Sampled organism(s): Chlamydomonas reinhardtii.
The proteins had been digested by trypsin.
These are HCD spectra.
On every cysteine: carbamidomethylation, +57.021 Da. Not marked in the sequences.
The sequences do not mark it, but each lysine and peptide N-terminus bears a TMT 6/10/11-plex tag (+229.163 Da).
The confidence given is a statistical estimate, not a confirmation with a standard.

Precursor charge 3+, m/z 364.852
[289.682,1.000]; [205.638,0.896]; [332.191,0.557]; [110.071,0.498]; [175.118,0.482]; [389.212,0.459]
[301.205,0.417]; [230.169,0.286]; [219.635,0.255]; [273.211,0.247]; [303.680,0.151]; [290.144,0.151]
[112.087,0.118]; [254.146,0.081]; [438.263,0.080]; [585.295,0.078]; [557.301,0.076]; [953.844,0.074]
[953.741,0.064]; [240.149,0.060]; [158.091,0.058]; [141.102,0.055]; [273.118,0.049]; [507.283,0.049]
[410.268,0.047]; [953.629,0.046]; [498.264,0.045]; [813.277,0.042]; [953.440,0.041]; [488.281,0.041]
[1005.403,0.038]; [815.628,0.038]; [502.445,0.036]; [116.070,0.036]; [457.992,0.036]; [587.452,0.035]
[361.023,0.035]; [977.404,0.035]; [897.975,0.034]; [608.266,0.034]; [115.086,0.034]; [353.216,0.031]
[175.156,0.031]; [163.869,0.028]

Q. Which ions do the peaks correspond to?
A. y1 +R at 175.118; y2 +D at 290.144; y3 +V at 389.212; y4 +V at 488.281; b1 +A at 301.205; b2 +H at 438.263; b2++ at 219.635; y1-NH3 at 158.091; y2-NH3 at 273.118; y5-H3PO4 at 557.301; b3-H3PO4 at 507.283; b3-H3PO4++ at 254.146; b4-H3PO4++ at 303.680; b5-H3PO4++ at 353.216; a1 at 273.211; a2 at 410.268; precursor-H3PO4+++ at 332.191; Imm-H at 110.071; Imm-R-NH3 at 112.087; intact tag at 230.169

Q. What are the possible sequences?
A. AHS[Phospho]VVDR
Estimated confidence: 0.99

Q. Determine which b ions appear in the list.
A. b1 and b2.

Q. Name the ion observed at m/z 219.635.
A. m/z 219.635 is due to b2++, that is, the first 2 residues (AH), charge 2+.

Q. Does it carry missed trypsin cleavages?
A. Missed cleavages: none.

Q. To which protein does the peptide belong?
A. Uncharacterized protein (CHLRE_03g156700v5, A0A2K3DW27), residues 1309 to 1315.